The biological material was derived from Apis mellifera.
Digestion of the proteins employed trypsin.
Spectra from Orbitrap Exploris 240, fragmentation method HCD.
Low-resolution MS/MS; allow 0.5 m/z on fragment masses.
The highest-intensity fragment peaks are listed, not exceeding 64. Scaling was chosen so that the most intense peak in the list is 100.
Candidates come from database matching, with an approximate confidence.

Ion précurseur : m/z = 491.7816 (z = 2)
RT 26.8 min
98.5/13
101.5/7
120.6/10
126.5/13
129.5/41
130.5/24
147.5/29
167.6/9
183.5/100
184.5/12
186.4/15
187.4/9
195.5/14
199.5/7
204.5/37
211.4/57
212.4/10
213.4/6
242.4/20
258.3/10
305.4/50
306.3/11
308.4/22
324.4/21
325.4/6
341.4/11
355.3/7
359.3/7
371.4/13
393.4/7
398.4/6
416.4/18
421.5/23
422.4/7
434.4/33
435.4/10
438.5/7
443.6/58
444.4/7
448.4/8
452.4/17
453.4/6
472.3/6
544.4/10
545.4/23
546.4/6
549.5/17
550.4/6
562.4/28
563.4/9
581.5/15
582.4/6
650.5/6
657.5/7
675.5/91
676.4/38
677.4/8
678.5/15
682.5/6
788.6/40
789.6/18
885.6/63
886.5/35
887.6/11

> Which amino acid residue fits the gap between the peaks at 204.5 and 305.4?
The gap equals 100.9 and corresponds to threonine (T), which has a residue mass of 101.0.

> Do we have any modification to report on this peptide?
No.

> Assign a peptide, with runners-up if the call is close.
PPILQETGK
Assignment confidence: 0.99

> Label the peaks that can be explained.
- 204.5: y2
- 305.4: y3
- 308.4: b3
- 393.4: a4
- 416.4: y4-H2O
- 421.5: b4
- 422.4: b4 M+1
- 434.4: y4
- 435.4: y4 M+1
- 443.6: y8²⁺
- 544.4: y5-H2O
- 545.4: y5-NH3
- 546.4: y5-NH3 M+1
- 549.5: b5
- 550.4: b5 M+1
- 562.4: y5
- 563.4: y5 M+1
- 650.5: a6
- 657.5: y6-H2O
- 675.5: y6
- 676.4: y6 M+1
- 678.5: b6
- 788.6: y7
- 789.6: y7 M+1
- 885.6: y8
- 886.5: y8 M+1